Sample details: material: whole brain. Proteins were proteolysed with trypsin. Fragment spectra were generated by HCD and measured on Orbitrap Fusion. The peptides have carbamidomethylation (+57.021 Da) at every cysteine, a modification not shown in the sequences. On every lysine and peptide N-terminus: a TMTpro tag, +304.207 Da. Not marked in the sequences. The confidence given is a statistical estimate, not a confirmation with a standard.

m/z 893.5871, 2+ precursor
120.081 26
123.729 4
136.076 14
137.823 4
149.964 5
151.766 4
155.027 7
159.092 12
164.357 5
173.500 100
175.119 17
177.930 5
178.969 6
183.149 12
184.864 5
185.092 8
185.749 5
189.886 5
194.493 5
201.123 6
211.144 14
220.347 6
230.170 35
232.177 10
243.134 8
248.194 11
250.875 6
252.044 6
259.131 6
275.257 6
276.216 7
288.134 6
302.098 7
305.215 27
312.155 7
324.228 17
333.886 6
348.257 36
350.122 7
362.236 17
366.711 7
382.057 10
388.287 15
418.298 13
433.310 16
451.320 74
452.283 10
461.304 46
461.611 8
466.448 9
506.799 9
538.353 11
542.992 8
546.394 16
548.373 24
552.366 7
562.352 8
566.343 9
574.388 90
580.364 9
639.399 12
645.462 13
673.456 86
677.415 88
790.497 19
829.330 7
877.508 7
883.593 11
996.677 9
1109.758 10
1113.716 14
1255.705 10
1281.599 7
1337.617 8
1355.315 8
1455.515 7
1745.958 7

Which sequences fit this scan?
GVLVPILLPEK 99%

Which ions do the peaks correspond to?
183.149 PI-28 internal | 211.144 PI internal | 305.215 cleaved tag | 324.228 PIL internal | 362.236 b1 | 433.310 a2 | 451.320 y1 | 461.304 b2 | 546.394 a3 | 562.352 y2-18 | 574.388 b3 | 580.364 y2 | 645.462 a4 | 673.456 b4 | 677.415 y3 | 790.497 y4 | 883.593 b6 | 996.677 b7 | 1109.758 b8 | 1113.716 y7

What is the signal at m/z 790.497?
The ion y4 accounts for m/z 790.497: the last 4 residues (LPEK), charge 1+.

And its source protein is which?
Mannose-P-dolichol utilization defect 1 protein (Mpdu1, A6HFS6), residues 11 to 21.